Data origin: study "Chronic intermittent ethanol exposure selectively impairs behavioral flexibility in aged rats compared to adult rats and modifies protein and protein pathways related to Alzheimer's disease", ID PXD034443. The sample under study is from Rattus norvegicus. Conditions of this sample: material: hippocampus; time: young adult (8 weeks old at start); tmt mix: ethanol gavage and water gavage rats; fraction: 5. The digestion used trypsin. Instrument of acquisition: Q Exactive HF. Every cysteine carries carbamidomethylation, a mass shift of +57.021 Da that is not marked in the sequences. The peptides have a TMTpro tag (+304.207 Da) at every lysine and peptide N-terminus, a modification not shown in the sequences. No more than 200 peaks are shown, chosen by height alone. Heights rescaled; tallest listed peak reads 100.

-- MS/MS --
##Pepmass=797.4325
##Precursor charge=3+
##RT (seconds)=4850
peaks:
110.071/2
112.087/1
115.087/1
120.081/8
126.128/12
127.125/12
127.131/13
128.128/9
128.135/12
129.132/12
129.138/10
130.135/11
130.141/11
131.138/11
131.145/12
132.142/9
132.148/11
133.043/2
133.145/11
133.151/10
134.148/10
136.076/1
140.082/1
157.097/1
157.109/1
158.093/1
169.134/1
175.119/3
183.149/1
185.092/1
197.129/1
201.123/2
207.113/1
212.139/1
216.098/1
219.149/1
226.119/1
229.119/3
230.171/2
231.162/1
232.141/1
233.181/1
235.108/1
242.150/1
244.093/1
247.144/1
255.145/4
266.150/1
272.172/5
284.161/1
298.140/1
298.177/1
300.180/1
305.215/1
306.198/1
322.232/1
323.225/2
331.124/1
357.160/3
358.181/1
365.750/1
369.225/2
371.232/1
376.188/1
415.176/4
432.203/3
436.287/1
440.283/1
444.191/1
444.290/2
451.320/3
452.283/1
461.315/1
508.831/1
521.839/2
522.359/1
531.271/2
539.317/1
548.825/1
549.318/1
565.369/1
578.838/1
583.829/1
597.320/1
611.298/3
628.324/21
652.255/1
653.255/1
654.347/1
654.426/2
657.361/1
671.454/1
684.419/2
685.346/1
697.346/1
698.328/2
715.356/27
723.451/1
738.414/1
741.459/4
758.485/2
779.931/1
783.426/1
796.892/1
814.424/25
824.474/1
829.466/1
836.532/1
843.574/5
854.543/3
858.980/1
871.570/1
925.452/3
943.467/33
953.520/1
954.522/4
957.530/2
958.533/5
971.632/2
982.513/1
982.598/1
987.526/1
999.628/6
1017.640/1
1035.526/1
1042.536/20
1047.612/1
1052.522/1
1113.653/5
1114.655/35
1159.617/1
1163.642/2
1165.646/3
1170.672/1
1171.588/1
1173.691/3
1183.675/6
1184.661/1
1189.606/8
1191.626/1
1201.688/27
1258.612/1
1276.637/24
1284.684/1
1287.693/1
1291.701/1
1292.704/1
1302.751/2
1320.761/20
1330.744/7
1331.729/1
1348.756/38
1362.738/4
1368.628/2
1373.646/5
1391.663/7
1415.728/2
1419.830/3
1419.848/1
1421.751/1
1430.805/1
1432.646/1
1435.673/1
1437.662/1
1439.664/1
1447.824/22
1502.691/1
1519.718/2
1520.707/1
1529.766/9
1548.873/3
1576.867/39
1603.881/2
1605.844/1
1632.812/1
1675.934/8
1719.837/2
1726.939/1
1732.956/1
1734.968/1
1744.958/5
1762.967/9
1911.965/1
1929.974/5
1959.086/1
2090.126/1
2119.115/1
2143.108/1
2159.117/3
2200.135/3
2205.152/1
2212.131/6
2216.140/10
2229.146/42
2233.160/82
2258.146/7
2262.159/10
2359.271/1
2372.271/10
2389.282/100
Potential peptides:
  RPLSIQDSFVEVSPVCPR 99%
Calculated monoisotopic mass: 2389.2749 Da
Error: +0.3 ppm
Explained intensity: 64%
Backbone bonds with an ion: 16 of 17
Neutral mass: 2389.276 Da
Fragment ions:
imm R-NH3 112.087
imm F 120.081
reporter 126.128
reporter 127.125
reporter 127.131
reporter 128.128
reporter 128.135
reporter 129.132
reporter 129.138
reporter 130.135
reporter 130.141
reporter 131.138
reporter 131.145
reporter 132.142
reporter 132.148
imm C(cam) 133.043
reporter 133.145
reporter 133.151
reporter 134.148
internal-SP-CO 157.097
y1-H2O 157.109
y1-NH3 158.093
internal-PV-CO 169.134
y1 175.119
internal-SP 185.092
internal-PV 197.129
internal-LS 201.123
internal-SF-CO 207.113
internal-QD-CO 216.098
internal-FV-CO 219.149
internal-VE 229.119
b1 2+ 231.162
internal-SF 235.108
internal-IQ 242.150
internal-QD 244.093
internal-FV 247.144
y2-NH3 255.145
internal-VSP-H2O 266.150
y2 272.172
internal-VSP 284.161
internal-PLS 298.177
intact tag 305.215
internal-QDS 331.124
internal-PVC 357.160
y6 2+ 358.181
b4-NH3 2+ 371.232
internal-FVE 376.188
y3-NH3 415.176
y3 432.203
b5 2+ 436.287
internal-SPVC 444.191
b1 461.315
y4 531.271
internal-PLSIQ 539.317
b7-H2O 2+ 548.825
b7-NH3 2+ 549.318
y5-NH3 611.298
y5 628.324
internal-PLSIQD 654.347
b3-NH3 654.426
b3 671.454
y6-H2O 697.346
y6-NH3 698.328
y6 715.356
b4-NH3 741.459
b4 758.485
b11-H2O 2+ 779.931
y7 814.424
b12-H2O 2+ 829.466
a5 843.574
b5-NH3 854.543
b5 871.570
y8-H2O 925.452
y8 943.467
a6 971.632
b6-NH3 982.598
b6 999.628
y9 1042.536
b7 1114.655
y10-H2O 1171.588
a8 1173.691
b8-H2O 1183.675
b8-NH3 1184.661
y10 1189.606
b8 1201.688
y11 1276.637
a9 1320.761
b9-H2O 1330.744
b9-NH3 1331.729
b9 1348.756
y12-H2O 1373.646
y12 1391.663
a10 1419.830
b10-NH3 1430.805
b10 1447.824
y13-NH3 1502.691
y13 1519.718
a11 1548.873
b11 1576.867
y14 1632.812
b12 1675.934
y15 1719.837
a13 1734.968
b13-H2O 1744.958
b13 1762.967
y17-H2O 1911.965
y17 1929.974
b15 1959.086
b16 2119.115